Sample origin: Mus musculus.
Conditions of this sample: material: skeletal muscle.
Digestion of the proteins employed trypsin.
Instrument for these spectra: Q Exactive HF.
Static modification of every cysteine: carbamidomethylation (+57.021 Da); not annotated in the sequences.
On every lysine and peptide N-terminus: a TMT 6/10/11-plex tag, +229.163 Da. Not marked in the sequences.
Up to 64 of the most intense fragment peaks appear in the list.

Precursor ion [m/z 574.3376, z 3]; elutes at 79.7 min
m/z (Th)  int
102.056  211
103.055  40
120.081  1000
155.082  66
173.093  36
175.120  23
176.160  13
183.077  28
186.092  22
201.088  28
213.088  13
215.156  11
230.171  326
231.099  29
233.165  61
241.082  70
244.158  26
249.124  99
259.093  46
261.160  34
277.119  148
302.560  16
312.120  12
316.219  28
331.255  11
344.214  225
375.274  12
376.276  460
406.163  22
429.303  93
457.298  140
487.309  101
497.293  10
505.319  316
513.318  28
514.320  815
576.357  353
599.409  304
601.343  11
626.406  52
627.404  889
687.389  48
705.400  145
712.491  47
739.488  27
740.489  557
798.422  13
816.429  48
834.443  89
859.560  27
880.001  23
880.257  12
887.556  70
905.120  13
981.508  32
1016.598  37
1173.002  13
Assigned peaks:
imm. F	120.081
b4	627.404
b3	514.320
b5	740.489
y1	376.276
y3	576.357
whole tag	230.171
y2	505.319
a4	599.409
b1	344.214
imm. E	102.056
internal-FE	277.119
y4	705.400
b2	457.298
y2-H2O	487.309
internal-FE-CO	249.124
a2	429.303
y5	834.443
b6	887.556
internal-EE-H2O	241.082
internal-LF-CO	233.165
y4-H2O	687.389
y5-H2O	816.429
a5	712.491
internal-EE	259.093
b7	1016.598
internal-EA-CO	173.093
internal-LF	261.160
y6	981.508
internal-EE-CO	231.099
internal-EA	201.088
internal-EA-H2O	183.077
a1	316.219
a6	859.560
y2-H2O^2	244.158
internal-FEE	406.163
b3-NH3	497.293
Leading candidate: NIGILFEEAEK
Posterior probability: 0.99
Modifications: only the fixed ones
Error: +5.6 ppm
Share of listed intensity explained: 94%
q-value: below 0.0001
Order taken from the database: none